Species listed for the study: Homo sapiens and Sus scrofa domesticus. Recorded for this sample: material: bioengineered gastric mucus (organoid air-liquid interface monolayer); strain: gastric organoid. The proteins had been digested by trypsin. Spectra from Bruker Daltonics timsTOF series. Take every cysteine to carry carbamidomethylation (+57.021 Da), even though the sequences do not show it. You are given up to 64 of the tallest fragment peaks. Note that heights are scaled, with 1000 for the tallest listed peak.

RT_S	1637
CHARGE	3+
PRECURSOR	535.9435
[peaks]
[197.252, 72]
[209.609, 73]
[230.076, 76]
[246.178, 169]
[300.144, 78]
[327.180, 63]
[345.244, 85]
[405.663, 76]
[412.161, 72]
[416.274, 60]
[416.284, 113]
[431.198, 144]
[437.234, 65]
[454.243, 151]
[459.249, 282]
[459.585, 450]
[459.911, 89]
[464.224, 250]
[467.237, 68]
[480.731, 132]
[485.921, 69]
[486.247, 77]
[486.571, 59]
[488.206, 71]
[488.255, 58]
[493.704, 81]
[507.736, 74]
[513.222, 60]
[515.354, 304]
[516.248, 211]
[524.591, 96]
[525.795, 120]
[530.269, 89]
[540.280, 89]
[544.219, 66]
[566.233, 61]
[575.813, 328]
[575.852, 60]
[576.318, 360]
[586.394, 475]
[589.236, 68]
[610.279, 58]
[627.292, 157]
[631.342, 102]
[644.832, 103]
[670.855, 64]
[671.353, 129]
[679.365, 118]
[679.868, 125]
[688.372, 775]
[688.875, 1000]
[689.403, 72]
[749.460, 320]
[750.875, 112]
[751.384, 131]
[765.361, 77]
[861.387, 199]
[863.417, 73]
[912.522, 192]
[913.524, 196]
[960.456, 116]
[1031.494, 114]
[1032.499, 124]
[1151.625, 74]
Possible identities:
1. DNPQTHYYAVAVVK picked at isotope +1, probability 0.75
2. DDPQTHYYAVAVVK, probability 0.10
More than one sequence is compatible with the scan.
Annotated peaks, taking the likeliest candidate:
y2: 246.178
y3: 345.244
y4: 416.284
y5: 515.354
y6: 586.394
y7: 749.460
y8: 912.522
y10²⁺: 575.813
y12²⁺: 688.372
y12³⁺: 459.249
b2: 230.076
y11-NH3²⁺: 631.342
y12-H2O²⁺: 679.365
y12-NH3²⁺: 679.868
int PQTH: 464.224
y12³⁺ isotope: 459.585
y10²⁺ isotope: 576.318
y12²⁺ isotope: 688.875
y8 isotope: 913.524